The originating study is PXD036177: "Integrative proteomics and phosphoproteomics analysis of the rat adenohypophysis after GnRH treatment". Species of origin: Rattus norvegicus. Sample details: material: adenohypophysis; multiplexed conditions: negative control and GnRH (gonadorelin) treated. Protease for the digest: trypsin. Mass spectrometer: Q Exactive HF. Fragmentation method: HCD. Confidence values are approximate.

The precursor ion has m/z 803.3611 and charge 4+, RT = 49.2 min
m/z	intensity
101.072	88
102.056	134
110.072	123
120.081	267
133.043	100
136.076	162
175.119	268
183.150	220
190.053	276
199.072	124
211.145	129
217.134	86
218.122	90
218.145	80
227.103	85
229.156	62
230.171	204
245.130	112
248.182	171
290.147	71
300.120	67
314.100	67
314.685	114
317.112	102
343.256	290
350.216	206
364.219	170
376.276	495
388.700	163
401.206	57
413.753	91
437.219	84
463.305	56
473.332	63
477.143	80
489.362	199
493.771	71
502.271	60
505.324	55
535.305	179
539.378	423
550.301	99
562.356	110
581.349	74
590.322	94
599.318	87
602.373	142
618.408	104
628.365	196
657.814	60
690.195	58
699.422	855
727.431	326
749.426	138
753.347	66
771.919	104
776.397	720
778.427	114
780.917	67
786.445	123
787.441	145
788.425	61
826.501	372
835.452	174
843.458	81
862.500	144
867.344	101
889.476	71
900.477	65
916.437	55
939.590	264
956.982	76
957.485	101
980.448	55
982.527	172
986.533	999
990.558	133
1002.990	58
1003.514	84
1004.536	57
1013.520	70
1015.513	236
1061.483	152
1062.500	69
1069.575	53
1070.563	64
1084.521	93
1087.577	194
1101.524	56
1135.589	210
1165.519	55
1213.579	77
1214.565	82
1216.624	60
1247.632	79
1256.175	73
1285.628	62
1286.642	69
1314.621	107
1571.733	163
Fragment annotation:
- 101.072: imm(Q)
- 102.056: imm(E)
- 120.081: imm(F)
- 133.043: imm(C(cam))
- 136.076: imm(Y)
- 190.053: b1
- 230.171: intact tag
- 376.276: y1
- 489.362: y2
- 618.408: y3
- 778.427: y4
- 835.452: y5
- 982.527: y6
Sequence: (ac)-M(ox)EDSM(ox)DMDMSPLRPQNYLFGC(cam)ELK(tmt) (30%); alternatively (ac)-M(ox)EDSMDM(ox)DMSPLRPQNYLFGC(cam)ELK(tmt) (25%); alternatively (ac)-M(ox)EDSMDMDM(ox)SPLRPQNYLFGC(cam)ELK(tmt) (25%); alternatively something unlisted (20%)
The fragments leave the site open.